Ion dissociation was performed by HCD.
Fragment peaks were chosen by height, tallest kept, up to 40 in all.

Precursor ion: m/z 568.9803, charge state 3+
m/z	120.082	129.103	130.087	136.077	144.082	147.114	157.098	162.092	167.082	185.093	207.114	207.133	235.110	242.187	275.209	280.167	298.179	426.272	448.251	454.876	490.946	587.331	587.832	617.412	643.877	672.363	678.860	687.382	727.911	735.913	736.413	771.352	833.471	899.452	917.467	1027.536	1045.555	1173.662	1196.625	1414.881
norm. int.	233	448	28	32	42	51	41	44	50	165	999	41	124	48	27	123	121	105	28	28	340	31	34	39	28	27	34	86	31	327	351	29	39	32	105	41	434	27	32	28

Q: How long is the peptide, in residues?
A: Number of residues: 15.

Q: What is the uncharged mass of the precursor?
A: With 1.00728 as the proton mass, (m/z − 1.00728) × 3 = 1703.919 Da.

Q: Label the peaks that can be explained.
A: 147.114 -> y(1) +K, 275.209 -> y(2) +K, 833.471 -> y(7), 1045.555 -> y(9) +PD, 1173.662 -> y(10) +K, 587.331 -> y(10) 2+, 643.877 -> y(11) 2+ +I, 687.382 -> y(12) 2+ +S, 735.913 -> y(13) 2+ +P, 490.946 -> y(13) 3+, 235.110 -> b(2) +SF, 129.103 -> y(1)-H2O, 130.087 -> y(1)-NH3, 1027.536 -> y(9)-H2O, 207.114 -> a(2), 157.098 -> internal-PS-CO, 167.082 -> internal-PS-H2O, 185.093 -> internal-PS, 242.187 -> internal-IK, 280.167 -> internal-PSI-H2O, 298.179 -> internal-PSI, 426.272 -> internal-PSIK, 120.082 -> immonium F, 587.832 -> y(10) 2+ isotope, 736.413 -> y(13) 2+ isotope

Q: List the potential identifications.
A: SFPSIKPDTDQTLKK (99%)